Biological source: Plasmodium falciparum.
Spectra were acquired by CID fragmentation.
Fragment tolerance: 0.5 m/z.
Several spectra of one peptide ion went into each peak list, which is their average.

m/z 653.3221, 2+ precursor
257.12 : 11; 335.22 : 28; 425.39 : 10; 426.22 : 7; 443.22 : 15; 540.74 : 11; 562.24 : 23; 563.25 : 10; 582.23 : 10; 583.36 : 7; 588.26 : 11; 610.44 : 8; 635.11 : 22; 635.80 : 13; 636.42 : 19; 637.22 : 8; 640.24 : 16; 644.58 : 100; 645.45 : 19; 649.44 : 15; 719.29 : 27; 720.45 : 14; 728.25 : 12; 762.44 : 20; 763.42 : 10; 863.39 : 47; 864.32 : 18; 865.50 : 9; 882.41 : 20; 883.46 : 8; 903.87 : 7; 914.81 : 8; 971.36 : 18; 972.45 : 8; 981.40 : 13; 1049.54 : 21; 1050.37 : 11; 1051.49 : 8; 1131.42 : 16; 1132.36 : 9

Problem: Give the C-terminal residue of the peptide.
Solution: Arginine, symbol R.

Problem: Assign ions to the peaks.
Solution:
y2+: 335.22
y4+: 562.24
y5+: 649.44
y6+: 762.44
y7+: 863.39
y8+: 1049.54
b3+: 257.12
b4+: 443.22
b9+: 971.36
b10+: 1131.42
b6-NH3+: 640.24
prec-H2O++: 644.58
y4+ isotope: 563.25
y6+ isotope: 763.42
y7+ isotope: 864.32
b9+ isotope: 972.45
y8+ isotope: 1050.37
b10+ isotope: 1132.36

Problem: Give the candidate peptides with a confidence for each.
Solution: NAAWTLSNLC(cam)R (99%)

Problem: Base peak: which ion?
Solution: For m/z 644.58, the assignment is prec-H2O++: the whole peptide after loss of water.